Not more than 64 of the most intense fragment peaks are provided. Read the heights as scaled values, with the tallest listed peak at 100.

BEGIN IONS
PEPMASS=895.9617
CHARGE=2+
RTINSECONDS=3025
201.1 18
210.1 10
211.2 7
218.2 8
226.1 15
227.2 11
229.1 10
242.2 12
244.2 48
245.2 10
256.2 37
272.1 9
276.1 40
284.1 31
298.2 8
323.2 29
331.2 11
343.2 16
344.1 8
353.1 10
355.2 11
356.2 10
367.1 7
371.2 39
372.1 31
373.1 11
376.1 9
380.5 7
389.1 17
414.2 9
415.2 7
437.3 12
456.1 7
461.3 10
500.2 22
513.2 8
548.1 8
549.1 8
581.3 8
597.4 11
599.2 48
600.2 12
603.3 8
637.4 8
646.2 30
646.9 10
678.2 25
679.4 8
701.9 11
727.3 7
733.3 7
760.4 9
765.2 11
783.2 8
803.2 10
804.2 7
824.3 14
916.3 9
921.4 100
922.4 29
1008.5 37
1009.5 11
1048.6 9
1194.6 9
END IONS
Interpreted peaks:
244.2 y2 +PK
373.1 y3 +E
599.2 y5 +PE
727.3 y6 +K
824.3 y7 +P
921.4 y8 +P
461.3 y8^2+
1008.5 y9 +S
1194.6 y10 +W
646.2 y11^2+ +P
500.2 b4
597.4 b5 +P
783.2 b6 +W
226.1 y2-H2O
581.3 y5-H2O
765.2 b6-H2O
355.2 y3-H2O or b3-NH3
600.2 y5 13C
922.4 y8 13C
1009.5 y9 13C
Interpretation: [Gln->pyro-Glu]-QLFQPWSPPKPEEPK
Confidence in the match: 0.99
PTMs: cyclisation to pyroglutamate on the N-terminus
Formula: C86H123N19O23
Theoretical neutral mass: 1789.9039 Da
Precursor error: +2.7 ppm
Explained intensity: 43%
Cleavages seen: 9 of 14
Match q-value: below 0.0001
Order not shown by the fragments: Q1-Q4, P11-E12, P14-K15

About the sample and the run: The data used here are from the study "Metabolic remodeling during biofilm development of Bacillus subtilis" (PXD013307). Species sampled: Bacillus subtilis subsp. subtilis NCIB 3610 = ATCC 6051 = DSM 10. For digestion, trypsin was used. The data were collected using HCD fragmentation. The fragment scans are low resolution (about ±0.5 m/z).